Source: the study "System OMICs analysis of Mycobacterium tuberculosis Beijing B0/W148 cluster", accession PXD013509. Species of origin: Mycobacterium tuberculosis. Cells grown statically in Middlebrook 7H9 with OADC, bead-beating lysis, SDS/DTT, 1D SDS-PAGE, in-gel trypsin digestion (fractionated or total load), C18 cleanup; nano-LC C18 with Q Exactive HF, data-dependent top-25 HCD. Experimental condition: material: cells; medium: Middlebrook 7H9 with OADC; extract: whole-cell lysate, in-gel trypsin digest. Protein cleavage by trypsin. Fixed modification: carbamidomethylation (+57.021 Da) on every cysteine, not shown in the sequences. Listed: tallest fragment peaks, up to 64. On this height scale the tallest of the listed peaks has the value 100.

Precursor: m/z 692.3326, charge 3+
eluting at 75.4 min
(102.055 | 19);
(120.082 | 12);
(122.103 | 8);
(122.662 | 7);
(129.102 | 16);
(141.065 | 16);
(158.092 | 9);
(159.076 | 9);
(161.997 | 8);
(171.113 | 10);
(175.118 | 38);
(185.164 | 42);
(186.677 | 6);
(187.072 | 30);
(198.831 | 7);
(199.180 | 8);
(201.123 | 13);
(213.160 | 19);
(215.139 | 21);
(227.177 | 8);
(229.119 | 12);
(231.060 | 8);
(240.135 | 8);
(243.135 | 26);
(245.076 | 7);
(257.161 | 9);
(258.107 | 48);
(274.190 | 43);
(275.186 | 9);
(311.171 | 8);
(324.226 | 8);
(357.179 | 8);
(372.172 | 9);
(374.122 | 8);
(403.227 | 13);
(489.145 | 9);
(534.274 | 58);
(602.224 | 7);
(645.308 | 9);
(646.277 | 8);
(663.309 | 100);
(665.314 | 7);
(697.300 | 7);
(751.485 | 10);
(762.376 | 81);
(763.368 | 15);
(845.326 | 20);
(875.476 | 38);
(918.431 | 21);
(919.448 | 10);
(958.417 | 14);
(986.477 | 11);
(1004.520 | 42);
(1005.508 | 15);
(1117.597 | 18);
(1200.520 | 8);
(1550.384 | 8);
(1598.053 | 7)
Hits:
1. ADAVDDEELLELVEMEVR, probability 0.99
Formula: C87H143N21O35S; Calculated mass: 2073.9776 Da; Error: -0.8 ppm; Intensity explained: 76%; From protein: Elongation factor Tu (tuf, P9WNN1); Taxon: Mycobacterium tuberculosis
Fragment ions:
- y1 +R, 175.118
- y2 +V, 274.190
- y3 +E, 403.227
- y4 +M, 534.274
- y5 +E, 663.309
- y6 +V, 762.376
- y7 +L, 875.476
- y8 +E, 1004.520
- y9 +L, 1117.597
- b2 +AD, 187.072
- b3 +A, 258.107
- b4 +V, 357.179
- b8, 845.326
- b9 +L, 958.417
- b11 +LE, 1200.520
- y1-NH3, 158.092
- y2-NH3, 257.161
- y5-H2O, 645.308
- y5-NH3, 646.277
- a2, 159.076
- AV internal, 171.113
- LV-CO internal, 185.164
- LL-CO internal, 199.180
- VE-CO internal, 201.123
- LV internal, 213.160
- EL-CO internal, 215.139
- LL internal, 227.177
- VE internal, 229.119
- DD internal, 231.060
- EL internal, 243.135
- DE internal, 245.076
- DEE internal, 374.122
- imm E, 102.055